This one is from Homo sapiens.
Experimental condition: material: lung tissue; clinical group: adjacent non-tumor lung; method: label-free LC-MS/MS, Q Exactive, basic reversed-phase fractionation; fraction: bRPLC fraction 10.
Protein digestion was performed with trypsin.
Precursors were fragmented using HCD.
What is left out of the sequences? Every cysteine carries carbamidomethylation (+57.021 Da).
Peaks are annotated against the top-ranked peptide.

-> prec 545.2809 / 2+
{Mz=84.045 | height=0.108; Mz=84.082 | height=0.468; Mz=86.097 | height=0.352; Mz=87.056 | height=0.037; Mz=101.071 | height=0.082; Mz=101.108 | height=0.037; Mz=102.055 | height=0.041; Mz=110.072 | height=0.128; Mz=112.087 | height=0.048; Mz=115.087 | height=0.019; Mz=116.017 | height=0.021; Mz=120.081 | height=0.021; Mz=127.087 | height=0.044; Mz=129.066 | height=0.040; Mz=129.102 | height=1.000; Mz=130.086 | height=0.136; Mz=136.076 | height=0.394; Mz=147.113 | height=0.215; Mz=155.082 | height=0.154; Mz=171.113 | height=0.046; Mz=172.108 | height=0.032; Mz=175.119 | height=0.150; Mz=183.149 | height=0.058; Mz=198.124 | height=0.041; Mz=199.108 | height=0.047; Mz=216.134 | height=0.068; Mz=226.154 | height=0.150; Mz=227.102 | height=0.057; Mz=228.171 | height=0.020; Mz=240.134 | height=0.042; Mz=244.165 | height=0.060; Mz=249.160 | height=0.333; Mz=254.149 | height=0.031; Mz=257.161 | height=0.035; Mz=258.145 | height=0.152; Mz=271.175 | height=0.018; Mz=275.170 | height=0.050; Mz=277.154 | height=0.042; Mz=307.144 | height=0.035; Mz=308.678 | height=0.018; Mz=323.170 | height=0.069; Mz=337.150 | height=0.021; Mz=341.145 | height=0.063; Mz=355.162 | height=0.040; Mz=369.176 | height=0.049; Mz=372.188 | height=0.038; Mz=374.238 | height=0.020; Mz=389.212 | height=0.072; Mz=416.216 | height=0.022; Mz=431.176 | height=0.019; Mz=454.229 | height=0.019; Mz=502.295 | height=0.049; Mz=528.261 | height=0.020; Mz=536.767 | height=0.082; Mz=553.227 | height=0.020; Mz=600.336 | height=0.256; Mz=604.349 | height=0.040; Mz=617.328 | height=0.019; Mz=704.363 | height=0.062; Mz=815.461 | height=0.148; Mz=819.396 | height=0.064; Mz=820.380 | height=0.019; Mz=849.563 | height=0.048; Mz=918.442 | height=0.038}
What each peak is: 147.11 [y(1)] | 275.17 [y(2)] | 389.21 [y(3)] | 502.30 [y(4)] | 617.33 [y(5)] | 704.36 [y(6)] | 819.40 [y(7)] | 918.44 [y(8)] | 172.11 [b(1)] | 271.18 [b(2)] | 129.10 [y(1)-H2O] | 130.09 [y(1)-NH3] | 257.16 [y(2)-H2O] | 258.15 [y(2)-NH3] | 372.19 [y(3)-NH3] | 254.15 [b(2)-NH3] | 369.18 [b(3)-NH3] | 536.77 [prec-NH3++] | 431.18 [internal DSDL] | 84.05 [immonium Q-NH3] | 84.08 [immonium K-NH3] | 86.10 [immonium L/I] | 87.06 [immonium N] | 101.07 [immonium Q] | 101.11 [immonium K]
Match: (+43.01)-KVDSDLNQK
ID confidence: firm
Modified residues: carbamylation on the N-terminus
Formula: C44H76N14O18
Calculated monoisotopic mass: 1088.5462 Da
Error: +1.0 ppm
Explained intensity: 53%
Bond coverage: 8 of 8
Organism: Homo sapiens
Precursor neutral mass: 1088.547 Da
Order not shown by the fragments: none